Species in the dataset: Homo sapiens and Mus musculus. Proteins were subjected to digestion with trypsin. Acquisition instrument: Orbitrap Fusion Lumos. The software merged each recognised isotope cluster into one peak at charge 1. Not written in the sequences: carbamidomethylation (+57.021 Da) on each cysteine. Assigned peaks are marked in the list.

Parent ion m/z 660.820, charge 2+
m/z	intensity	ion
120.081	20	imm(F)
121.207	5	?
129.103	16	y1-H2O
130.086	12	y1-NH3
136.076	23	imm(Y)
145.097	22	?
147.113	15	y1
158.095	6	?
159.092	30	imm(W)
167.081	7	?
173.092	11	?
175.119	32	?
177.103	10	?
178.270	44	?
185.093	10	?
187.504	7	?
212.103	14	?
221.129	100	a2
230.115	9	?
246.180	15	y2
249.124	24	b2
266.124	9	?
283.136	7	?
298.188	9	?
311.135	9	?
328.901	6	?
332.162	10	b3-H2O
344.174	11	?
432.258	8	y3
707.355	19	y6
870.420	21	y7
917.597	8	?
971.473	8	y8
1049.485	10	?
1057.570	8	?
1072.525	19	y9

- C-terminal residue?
  K, lysine.

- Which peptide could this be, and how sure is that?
  TFTTYGMSWVK
Estimated probability: 99%

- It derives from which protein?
  Immunoglobulin heavy variable V9-3 (Ighv9-3, A0A0B4J1J5, Mus musculus), residues 47 to 57.

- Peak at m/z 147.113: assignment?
  m/z 147.113 = y1; the last residue (K), charge 1+.

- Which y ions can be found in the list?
  y1, y2, y3, y6, y7, y8 and y9.